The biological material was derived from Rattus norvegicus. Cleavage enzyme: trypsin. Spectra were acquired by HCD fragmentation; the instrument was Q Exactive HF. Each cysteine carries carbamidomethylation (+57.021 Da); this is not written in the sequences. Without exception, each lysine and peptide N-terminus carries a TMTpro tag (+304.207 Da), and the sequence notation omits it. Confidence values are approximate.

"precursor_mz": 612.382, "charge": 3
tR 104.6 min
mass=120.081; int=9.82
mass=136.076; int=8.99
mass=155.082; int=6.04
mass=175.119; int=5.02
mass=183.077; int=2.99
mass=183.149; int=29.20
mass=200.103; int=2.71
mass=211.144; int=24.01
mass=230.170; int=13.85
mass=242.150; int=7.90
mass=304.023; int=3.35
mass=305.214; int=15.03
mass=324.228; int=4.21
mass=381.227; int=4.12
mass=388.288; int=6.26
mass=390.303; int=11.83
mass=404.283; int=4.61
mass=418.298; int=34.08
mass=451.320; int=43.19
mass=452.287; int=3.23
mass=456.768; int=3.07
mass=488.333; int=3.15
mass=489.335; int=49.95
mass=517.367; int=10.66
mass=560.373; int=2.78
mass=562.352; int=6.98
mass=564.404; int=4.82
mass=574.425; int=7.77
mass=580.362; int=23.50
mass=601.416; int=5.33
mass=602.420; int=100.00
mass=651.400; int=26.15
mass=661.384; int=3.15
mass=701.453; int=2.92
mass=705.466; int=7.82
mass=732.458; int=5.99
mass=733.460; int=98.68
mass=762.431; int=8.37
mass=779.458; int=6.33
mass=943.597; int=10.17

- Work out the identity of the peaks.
  y1 451.32
y2 580.36
y3 651.40
y4 779.46
b1 418.30
b2 489.34
b3 602.42
b4 733.46
b6 943.60
y2-H2O 562.35
y4-NH3 762.43
y4-H2O++ 381.23
a1 390.30
a3 574.43
a4 705.47
internal-PL-CO 183.15
internal-QA 200.10
internal-PL 211.14
internal-LQ 242.15
internal-PLL 324.23
internal-PLLQ 452.29
whole tag 305.21

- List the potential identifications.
    IALMPLLQAEK | 99%

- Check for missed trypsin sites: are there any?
  Missed sites: 0.